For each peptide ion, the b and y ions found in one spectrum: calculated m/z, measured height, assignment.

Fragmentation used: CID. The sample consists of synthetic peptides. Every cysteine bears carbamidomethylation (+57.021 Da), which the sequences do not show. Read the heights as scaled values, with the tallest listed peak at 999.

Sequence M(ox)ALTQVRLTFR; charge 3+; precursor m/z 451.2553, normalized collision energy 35
175.119	18	y1
212.121	6	y3²⁺
219.080	146	b2
322.187	13	y2
332.164	146	b3
346.714	93	y5²⁺
396.248	118	y6²⁺
408.723	288	b7²⁺
433.212	281	b4
460.277	112	y7²⁺
465.266	8	b8²⁺
510.801	999	y8²⁺
536.319	24	y4
561.270	8	b5
567.343	776	y9²⁺
589.324	5	b10²⁺
602.862	225	y10²⁺
660.339	100	b6
692.420	13	y5

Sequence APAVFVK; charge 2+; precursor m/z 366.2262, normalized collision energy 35
147.113	10	y1
169.097	74	b2
240.134	16	b3
246.181	5	y2
282.181	8	y5²⁺
330.708	999	y6²⁺
339.203	13	b4
393.250	38	y3
486.271	7	b5
492.318	62	y4
563.355	319	y5
585.340	22	b6
660.408	55	y6

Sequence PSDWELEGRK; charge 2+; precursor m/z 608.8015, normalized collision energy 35
185.092	64	b2
300.119	721	b3
303.214	33	y2
360.235	620	y3
366.206	14	y6²⁺
459.246	504	y7²⁺
486.198	257	b4
489.278	543	y4
516.759	707	y8²⁺
535.749	299	b9²⁺
560.275	810	y9²⁺
602.362	890	y5
615.241	140	b5
728.325	233	b6
731.405	822	y6
857.368	252	b7
914.389	13	b8
917.484	999	y7
1032.511	413	y8
1070.490	198	b9
1119.543	254	y9

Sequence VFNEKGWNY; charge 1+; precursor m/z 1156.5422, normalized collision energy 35
361.187	32	b3
482.203	14	y3
490.230	189	b4
539.225	11	y4
618.325	195	b5
667.320	295	y5
675.346	253	b6
796.362	113	y6
861.425	999	b7
910.405	240	y7
975.468	777	b8
1057.474	69	y8

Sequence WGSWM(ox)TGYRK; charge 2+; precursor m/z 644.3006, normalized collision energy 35
244.108	191	b2
303.214	999	y2
331.140	255	b3
386.195	71	y6²⁺
466.277	209	y3
479.234	273	y7²⁺
517.219	125	b4
522.750	669	y8²⁺
523.299	649	y4
551.261	737	y9²⁺
571.248	346	b9²⁺
624.346	516	y5
664.255	71	b5
765.302	46	b6
771.382	460	y6
822.324	32	b7
957.461	275	y7
985.387	65	b8
1044.493	282	y8
1101.515	123	y9
1141.488	313	b9

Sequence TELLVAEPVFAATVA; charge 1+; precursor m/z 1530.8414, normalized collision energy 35
432.245	1	y5
457.266	1	b4
556.334	7	b5
579.314	3	y6
627.371	8	b6
756.414	30	b7
775.435	67	y8
853.467	18	b8
904.477	19	y9
952.535	52	b9
975.515	9	y10
1074.583	9	y11
1099.603	68	b10
1170.641	110	b11
1187.667	6	y12
1241.678	381	b12
1300.751	7	y13
1342.725	294	b13
1441.794	999	b14

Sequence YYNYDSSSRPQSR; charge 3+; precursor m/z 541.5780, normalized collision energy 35
175.119	1	y1
244.135	1	y4²⁺
262.151	1	y2
322.185	2	y5²⁺
327.134	96	b2
365.701	7	y6²⁺
409.217	10	y7²⁺
441.177	33	b3
452.733	75	y8²⁺
487.262	18	y4
510.247	89	y9²⁺
568.736	5	b9²⁺
591.779	170	y10²⁺
604.240	12	b4
643.363	1	y5
648.800	999	y11²⁺
719.267	15	b5
730.332	139	y12²⁺
730.395	139	y6
806.299	2	b6
893.331	1	b7
980.363	1	b8

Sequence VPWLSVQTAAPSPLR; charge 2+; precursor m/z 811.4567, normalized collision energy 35
288.203	1	y2
356.211	1	y7²⁺
383.208	88	b3
385.256	63	y3
472.288	31	y4
496.292	119	b4
520.298	1	y10²⁺
569.341	999	y5
583.324	86	b5
620.356	6	y12²⁺
640.378	719	y6
682.392	100	b6
711.415	375	y7
713.396	77	y13²⁺
761.922	363	y14²⁺
911.499	55	b8
940.521	539	y9
982.536	223	b9
1039.589	242	y10
1053.573	338	b10
1126.621	666	y11
1150.625	14	b11
1237.658	27	b12
1239.706	245	y12
1425.785	115	y13
1447.794	20	b14
1522.838	4	y14

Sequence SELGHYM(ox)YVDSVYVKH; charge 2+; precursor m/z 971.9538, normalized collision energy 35
284.172	64	y2
330.166	5	b3
383.240	102	y3
499.208	21	b8²⁺
524.246	219	b5
546.303	232	y4
548.742	35	b9²⁺
555.285	15	y9²⁺
606.255	42	b10²⁺
628.803	3	y10²⁺
645.372	62	y5
649.772	142	b11²⁺
687.310	426	b6
699.306	256	b12²⁺
710.334	31	y11²⁺
732.404	756	y6
778.864	386	y12²⁺
780.837	289	b13²⁺
807.375	570	y13²⁺
830.372	157	b14²⁺
834.345	234	b7
847.431	392	y7
863.917	999	y14²⁺
894.419	291	b15²⁺
928.438	75	y15²⁺
946.499	272	y8
997.408	177	b8
1096.477	334	b9
1109.563	203	y9
1211.504	919	b10
1256.598	310	y10
1298.536	84	b11
1397.604	392	b12
1419.661	273	y11
1556.720	19	y12
1560.667	366	b13
1613.742	42	y13
1659.736	781	b14
1787.831	565	b15

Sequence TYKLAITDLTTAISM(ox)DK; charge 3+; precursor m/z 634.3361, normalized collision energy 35
197.110	8	b3²⁺
205.091	2	y3²⁺
262.140	54	y2
265.118	13	b2
289.171	5	b5²⁺
305.149	6	y5²⁺
340.668	20	y6²⁺
391.192	101	y7²⁺
393.213	60	b3
396.237	12	b7²⁺
409.175	422	y3
441.715	79	y8²⁺
453.750	96	b8²⁺
496.207	809	y4
498.258	51	y9²⁺
506.297	58	b4
510.292	168	b9²⁺
555.771	47	y10²⁺
560.816	350	b10²⁺
577.334	125	b5
606.295	225	y11²⁺
609.291	999	y5
611.340	202	b11²⁺
646.858	287	b12²⁺
662.837	33	y12²⁺
680.328	594	y6
690.419	294	b6
698.355	75	y13²⁺
703.401	501	b13²⁺
746.917	324	b14²⁺
754.897	63	y14²⁺
781.376	467	y7
791.466	86	b7
818.945	23	y15²⁺
820.434	190	b15²⁺
877.948	123	b16²⁺
882.424	246	y8
900.477	46	y16²⁺
906.493	154	b8
995.508	30	y9
1019.577	98	b9
1110.535	10	y10
1120.625	81	b10
1221.672	9	b11
1292.710	41	b12
1395.704	1	y13
1405.794	3	b13

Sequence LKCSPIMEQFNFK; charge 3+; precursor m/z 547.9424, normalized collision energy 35
201.612	5	b3²⁺
204.616	2	y3²⁺
242.186	82	b2
245.128	18	b4²⁺
293.655	50	b5²⁺
294.181	184	y2
342.179	85	y5²⁺
350.197	250	b6²⁺
402.217	171	b3
406.701	242	y6²⁺
408.224	254	y3
415.717	270	b7²⁺
472.221	999	y7²⁺
480.238	317	b8²⁺
489.249	221	b4
555.293	538	y4
577.289	242	y9²⁺
586.302	117	b5
617.802	120	b10²⁺
674.823	109	b11²⁺
683.351	634	y5
699.386	638	b6
700.820	396	y11²⁺
748.357	122	b12²⁺
764.868	34	y12²⁺
812.394	749	y6
830.426	249	b7
943.434	505	y7
959.469	67	b8
1056.518	11	y8
1087.527	5	b9
1153.571	8	y9

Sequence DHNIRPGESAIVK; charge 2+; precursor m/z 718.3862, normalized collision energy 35
246.181	24	y2
253.093	25	b2
359.265	9	y3
367.136	18	b3
367.191	18	b6²⁺
430.302	6	y4
460.223	4	b8²⁺
480.220	14	b4
517.334	46	y5
539.257	206	b10²⁺
592.343	41	y11²⁺
595.799	245	b11²⁺
636.321	93	b5
645.333	163	b12²⁺
646.377	9	y6
660.873	999	y12²⁺
703.398	5	y7
733.374	1	b6
790.395	3	b7
800.451	70	y8
919.438	48	b8
956.552	35	y9
1006.470	6	b9
1069.636	23	y10
1077.507	62	b10
1183.679	29	y11
1190.591	133	b11
1289.660	62	b12